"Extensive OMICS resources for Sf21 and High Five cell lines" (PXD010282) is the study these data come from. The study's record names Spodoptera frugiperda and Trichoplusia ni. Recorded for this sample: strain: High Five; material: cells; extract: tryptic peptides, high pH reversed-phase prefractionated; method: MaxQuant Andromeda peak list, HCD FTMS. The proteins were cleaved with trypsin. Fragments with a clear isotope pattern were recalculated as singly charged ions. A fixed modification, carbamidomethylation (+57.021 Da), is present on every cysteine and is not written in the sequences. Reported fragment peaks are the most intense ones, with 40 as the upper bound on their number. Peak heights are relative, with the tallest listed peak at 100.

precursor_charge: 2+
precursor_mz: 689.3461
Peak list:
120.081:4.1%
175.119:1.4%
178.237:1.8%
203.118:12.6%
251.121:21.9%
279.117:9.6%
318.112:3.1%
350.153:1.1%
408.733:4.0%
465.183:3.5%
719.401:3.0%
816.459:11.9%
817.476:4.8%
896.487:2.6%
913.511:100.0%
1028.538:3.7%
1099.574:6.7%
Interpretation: FMADPPTTTLQR
Est. probability: 99%
Close rivals: none found
Modifications: none
Mass error: +1.3 ppm
Explained intensity: 90%
Bonds covered: 6 of 11
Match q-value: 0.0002
Fragment annotation: 120.081 immonium F, 175.119 y1+, 251.121 a2+, 279.117 b2+, 318.112 internal MAD, 350.153 b3+, 408.733 y7++, 465.183 b4+, 719.401 y6+, 816.459 y7+, 896.487 y8-NH3+, 913.511 y8+, 1028.538 y9+, 1099.574 y10+